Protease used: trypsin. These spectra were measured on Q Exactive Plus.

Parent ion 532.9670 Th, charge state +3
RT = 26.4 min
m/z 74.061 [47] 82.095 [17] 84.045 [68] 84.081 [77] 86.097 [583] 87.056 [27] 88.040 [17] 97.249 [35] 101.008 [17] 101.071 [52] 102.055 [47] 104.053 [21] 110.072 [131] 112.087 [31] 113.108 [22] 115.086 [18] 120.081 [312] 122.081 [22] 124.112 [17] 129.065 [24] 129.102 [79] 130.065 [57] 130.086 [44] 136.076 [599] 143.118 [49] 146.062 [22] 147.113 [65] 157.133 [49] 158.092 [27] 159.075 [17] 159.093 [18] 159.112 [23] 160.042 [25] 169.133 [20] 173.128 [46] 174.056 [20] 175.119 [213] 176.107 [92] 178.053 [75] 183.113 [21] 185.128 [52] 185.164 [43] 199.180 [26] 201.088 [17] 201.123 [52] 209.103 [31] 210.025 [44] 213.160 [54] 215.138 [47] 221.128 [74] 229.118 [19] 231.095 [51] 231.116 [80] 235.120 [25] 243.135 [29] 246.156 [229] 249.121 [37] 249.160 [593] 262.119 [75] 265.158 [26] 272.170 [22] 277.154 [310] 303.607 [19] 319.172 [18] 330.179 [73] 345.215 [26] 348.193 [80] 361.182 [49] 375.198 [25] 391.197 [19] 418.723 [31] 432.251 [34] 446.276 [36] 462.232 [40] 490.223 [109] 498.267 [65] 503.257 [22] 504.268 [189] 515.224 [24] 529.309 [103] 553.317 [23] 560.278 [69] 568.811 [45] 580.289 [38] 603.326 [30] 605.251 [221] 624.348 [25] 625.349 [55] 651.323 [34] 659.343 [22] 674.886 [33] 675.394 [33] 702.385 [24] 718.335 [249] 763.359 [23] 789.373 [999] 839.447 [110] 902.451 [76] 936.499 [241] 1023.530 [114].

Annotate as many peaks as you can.
74.061 immonium T
84.081 immonium K-NH3
86.097 immonium L/I
87.056 immonium N
88.040 immonium D
110.072 immonium H
112.087 immonium R-NH3
120.081 immonium F
158.092 y1-NH3
175.119 y1
221.128 a2
246.156 y2
249.121 b2
330.179 b3-H2O
348.193 b3
361.182 y3
568.811 y10 2+
603.326 y5
625.349 y11 2+
674.886 y12 2+
702.385 y6
839.447 y7
936.499 y8
1023.530 y9

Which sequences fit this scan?
FTVLISPHVNKDAR (0.99)

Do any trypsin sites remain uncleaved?
The peptide has 1, after K11.

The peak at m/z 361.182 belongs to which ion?
Ion: y3. m/z: 361.182. Corresponds to the last 3 residues (DAR), charge 1+.